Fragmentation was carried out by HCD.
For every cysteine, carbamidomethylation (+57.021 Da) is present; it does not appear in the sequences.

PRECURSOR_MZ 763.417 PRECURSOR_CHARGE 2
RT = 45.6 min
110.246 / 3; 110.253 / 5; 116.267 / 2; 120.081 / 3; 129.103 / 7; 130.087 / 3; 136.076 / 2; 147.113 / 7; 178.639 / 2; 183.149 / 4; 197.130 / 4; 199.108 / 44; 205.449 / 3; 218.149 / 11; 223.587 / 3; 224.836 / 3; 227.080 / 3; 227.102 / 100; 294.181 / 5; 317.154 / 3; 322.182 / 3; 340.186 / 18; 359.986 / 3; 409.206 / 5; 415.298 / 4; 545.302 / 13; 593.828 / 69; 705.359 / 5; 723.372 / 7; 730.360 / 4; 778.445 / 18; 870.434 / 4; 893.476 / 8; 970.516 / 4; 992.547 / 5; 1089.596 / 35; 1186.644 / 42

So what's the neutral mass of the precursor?
1524.819 Da, obtained as 2 × (m/z − 1.00728).

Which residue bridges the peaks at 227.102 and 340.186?
Observed 113.084, residue mass 113.084, matched to leucine or isoleucine (L/I).

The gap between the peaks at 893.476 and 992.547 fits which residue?
The match is valine (V): gap 99.071, residue mass 99.068.

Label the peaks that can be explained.
227.102 [b_2], 593.828 [y_11++], 199.108 [a_2], 1186.644 [y_11], 1089.596 [y_10], 340.186 [b_3], 778.445 [y_7], 545.302 [y_10++], 218.149 [y_2], 893.476 [y_8], 129.103 [y_1-H2O], 147.113 [y_1], 409.206 [internal PPVD], 992.547 [y_9], 294.181 [internal PPV], 197.130 [internal PV], 120.081 [immonium F], 130.087 [y_1-NH3]

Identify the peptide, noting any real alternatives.
PELPPVDNSIFVAK 99%